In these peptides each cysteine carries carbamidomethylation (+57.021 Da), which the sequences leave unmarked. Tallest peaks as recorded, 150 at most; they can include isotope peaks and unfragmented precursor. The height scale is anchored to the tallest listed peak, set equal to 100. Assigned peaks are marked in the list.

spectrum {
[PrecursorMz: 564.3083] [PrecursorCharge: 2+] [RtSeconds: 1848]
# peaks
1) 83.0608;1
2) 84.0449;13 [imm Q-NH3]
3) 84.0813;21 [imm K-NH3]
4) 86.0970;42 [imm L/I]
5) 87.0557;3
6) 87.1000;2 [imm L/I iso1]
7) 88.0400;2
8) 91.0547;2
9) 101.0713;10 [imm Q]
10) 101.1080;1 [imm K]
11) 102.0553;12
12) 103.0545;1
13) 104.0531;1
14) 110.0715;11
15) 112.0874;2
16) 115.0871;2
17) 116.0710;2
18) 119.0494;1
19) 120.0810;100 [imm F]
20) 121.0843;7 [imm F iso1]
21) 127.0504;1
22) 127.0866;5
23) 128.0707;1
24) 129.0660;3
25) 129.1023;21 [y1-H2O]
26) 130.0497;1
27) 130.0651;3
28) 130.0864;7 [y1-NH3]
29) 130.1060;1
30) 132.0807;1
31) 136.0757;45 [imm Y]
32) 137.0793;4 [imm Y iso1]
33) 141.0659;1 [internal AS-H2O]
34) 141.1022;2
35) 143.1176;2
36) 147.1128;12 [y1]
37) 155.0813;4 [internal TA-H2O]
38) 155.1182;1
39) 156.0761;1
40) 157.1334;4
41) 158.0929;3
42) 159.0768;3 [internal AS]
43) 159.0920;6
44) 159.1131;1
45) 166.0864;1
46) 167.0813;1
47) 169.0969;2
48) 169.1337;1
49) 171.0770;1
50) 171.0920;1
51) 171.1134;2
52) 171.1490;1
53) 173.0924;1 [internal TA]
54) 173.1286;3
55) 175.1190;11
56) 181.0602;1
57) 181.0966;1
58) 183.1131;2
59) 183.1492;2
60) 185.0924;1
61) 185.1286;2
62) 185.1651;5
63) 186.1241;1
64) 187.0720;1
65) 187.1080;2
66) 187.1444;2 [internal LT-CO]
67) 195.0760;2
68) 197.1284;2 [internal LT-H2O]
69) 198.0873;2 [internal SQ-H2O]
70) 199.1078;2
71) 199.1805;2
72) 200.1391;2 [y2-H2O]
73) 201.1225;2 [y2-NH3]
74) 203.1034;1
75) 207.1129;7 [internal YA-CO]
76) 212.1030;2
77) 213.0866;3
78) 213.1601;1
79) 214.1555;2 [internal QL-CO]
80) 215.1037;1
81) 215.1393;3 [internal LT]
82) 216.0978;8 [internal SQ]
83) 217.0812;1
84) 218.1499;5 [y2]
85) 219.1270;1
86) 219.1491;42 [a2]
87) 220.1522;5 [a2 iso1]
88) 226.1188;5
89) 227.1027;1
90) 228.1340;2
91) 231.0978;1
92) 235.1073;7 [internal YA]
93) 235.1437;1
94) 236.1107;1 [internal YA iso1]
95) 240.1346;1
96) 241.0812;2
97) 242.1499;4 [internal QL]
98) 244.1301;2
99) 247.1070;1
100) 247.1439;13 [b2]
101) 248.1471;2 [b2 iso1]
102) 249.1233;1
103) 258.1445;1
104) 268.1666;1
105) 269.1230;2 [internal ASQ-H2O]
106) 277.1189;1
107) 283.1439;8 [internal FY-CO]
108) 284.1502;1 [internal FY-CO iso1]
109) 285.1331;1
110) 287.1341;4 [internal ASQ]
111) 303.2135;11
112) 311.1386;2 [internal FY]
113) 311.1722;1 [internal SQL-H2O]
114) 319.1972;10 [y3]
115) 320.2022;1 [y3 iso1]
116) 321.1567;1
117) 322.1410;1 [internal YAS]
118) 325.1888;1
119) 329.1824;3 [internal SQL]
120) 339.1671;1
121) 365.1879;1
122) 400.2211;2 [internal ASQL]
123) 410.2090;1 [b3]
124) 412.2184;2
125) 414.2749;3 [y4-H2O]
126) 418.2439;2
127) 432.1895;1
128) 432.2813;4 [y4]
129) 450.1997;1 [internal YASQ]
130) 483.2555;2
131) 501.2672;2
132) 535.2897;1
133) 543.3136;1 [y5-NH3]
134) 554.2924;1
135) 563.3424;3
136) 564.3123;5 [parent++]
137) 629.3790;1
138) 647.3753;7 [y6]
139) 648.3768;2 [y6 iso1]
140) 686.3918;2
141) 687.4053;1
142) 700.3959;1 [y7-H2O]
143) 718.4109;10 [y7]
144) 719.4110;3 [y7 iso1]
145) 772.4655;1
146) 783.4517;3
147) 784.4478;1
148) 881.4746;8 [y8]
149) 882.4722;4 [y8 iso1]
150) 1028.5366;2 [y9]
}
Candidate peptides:
- VFYASQLTAK (tentative)
- VFYASQITAK (tentative)
The sequence fits with Ile and with Leu.

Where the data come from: Digestion was done with trypsin. The data were collected using HCD fragmentation.